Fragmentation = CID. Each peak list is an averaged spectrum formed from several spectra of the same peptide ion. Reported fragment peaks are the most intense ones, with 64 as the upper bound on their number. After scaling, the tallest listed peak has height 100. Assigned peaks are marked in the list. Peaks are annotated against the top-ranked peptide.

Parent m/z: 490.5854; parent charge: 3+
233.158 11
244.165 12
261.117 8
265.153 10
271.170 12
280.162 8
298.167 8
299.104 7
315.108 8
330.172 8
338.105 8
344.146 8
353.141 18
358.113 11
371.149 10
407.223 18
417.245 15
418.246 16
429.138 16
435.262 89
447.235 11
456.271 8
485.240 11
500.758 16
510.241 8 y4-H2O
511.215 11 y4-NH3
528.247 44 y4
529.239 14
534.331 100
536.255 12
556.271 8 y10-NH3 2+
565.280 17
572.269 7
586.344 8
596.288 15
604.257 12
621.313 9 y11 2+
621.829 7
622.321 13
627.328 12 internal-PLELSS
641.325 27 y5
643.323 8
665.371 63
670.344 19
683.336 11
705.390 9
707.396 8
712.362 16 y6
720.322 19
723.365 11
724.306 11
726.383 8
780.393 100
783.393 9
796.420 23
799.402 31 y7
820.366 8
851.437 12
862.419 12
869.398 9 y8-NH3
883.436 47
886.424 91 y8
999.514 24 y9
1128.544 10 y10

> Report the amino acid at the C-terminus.
Arginine (R)

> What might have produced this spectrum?
MPLELSSALSHER
Confidence: confident

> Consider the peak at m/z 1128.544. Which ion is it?
What appears at m/z 1128.544 is y10, namely the last 10 residues (ELSSALSHER), charge 1+.

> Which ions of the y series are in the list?
y4, y5, y6, y7, y8, y9, y10 and y11.